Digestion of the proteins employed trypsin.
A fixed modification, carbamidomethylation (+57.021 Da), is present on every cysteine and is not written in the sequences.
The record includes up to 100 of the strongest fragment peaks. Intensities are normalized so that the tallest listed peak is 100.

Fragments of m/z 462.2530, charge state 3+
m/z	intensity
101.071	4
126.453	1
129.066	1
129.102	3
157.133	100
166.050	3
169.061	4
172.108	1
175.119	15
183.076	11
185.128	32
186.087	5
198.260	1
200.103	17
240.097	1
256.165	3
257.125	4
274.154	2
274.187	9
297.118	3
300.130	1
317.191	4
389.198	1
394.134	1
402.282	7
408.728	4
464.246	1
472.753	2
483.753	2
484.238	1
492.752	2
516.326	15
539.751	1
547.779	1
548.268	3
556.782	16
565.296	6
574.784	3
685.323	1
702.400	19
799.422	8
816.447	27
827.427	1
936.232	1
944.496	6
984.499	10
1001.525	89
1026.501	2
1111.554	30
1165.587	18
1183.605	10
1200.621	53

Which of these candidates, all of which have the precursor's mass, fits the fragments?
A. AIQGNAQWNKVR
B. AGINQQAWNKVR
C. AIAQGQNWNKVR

Chosen: C (AIAQGQNWNKVR). Per candidate, the matched b and y ions number 8 for A, 7 for B and 15 for C.

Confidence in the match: firm
Peak identities: 101.071 imm. Q | 157.133 a(2) | 172.108 internal-AQ-CO | 175.119 y(1) | 185.128 b(2) | 186.087 internal-QG | 200.103 internal-AQ | 256.165 b(3) | 257.125 internal-AQG | 274.187 y(2) | 300.130 internal-GQN | 402.282 y(3) | 408.728 y(6)++ | 464.246 y(7)-NH3++ | 472.753 y(7)++ | 492.752 y(8)-NH3++ | 516.326 y(4) | 556.782 y(9)-NH3++ | 565.296 y(9)++ | 702.400 y(5) | 799.422 y(6)-NH3 | 816.447 y(6) | 944.496 y(7) | 984.499 y(8)-NH3 | 1001.525 y(8) | 1111.554 b(10) | 1183.605 y(10)-NH3 | 1200.621 y(10)